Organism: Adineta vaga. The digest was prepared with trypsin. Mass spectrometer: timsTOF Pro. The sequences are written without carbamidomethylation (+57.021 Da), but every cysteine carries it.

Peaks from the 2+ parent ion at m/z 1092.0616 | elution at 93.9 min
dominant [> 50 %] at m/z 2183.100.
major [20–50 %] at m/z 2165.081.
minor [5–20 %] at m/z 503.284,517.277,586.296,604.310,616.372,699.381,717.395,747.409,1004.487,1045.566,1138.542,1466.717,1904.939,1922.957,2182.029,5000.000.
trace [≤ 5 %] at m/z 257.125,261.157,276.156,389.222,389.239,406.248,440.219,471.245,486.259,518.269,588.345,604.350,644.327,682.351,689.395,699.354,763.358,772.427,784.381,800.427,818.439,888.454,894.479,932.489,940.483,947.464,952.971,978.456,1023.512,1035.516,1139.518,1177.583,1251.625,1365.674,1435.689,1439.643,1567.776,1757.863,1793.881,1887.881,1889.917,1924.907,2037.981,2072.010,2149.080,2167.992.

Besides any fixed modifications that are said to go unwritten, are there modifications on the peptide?
No modification to report.

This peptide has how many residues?
Number of residues: 18.

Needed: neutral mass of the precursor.
2182.109 Da; that is (m/z − 1.00728) times 2.

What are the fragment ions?
2183.100 p
1922.957 y16
699.381 b6-H2O
717.395 b6
1138.542 y9
503.284 y4
616.372 y5
747.409 y6
604.310 b5
1045.566 b9
586.296 b5-H2O
1466.717 y12
517.277 b4
1904.939 y16-H2O
389.222 b3
894.479 y7
389.239 y3
1365.674 y11
818.439 b7
932.489 b8
800.427 b7-H2O
952.971 y16-H2O++
1251.625 y10
1035.516 y17++
689.395 a6
1023.512 y8
257.125 int QQ
1567.776 b13
261.157 b2
486.259 y4-NH3
276.156 y2
1889.917 b16-H2O

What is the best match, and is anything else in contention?
LFQQSITNLDEFMLNIEK
Match confidence: firm